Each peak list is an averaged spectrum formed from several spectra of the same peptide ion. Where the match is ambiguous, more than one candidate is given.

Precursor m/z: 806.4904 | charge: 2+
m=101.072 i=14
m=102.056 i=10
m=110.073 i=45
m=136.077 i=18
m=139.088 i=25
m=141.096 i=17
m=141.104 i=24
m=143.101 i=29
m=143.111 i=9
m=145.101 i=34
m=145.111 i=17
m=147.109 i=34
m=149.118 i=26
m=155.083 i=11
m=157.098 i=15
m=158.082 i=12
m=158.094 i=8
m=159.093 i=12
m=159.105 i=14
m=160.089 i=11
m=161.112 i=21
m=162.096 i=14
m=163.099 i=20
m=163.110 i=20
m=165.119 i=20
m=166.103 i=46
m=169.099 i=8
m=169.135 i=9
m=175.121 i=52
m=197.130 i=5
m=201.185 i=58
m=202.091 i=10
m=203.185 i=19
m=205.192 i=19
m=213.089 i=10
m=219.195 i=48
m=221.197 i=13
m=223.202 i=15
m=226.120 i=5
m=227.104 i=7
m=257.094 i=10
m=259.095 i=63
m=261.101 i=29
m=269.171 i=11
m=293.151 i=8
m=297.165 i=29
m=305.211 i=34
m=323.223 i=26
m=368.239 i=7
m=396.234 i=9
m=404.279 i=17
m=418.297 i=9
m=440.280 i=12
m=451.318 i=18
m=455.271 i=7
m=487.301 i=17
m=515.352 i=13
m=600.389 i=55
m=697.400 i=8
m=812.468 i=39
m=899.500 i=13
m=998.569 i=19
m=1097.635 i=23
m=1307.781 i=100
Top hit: (itraq8)-PIVVSPDIGGVVR
Conf.: 99%
From protein: Ribose-phosphate pyrophosphokinase (prs, P0A717); Position in protein: 164-176; Taxon: Escherichia coli; Order taken from the database: P1-I2, P6-D7, G9-V12
Fragment matches: {"y(1)-NH3": 158.094, "y(1)": 175.121, "intact tag": 305.211, "y(5)": 487.301, "b(2)": 515.352, "y(6)": 600.389, "y(7)-H2O": 697.400, "y(8)": 812.468, "y(9)": 899.500, "y(10)": 998.569, "y(11)": 1097.635}

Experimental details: Organism(s): Escherichia coli. Fragmented by HCD.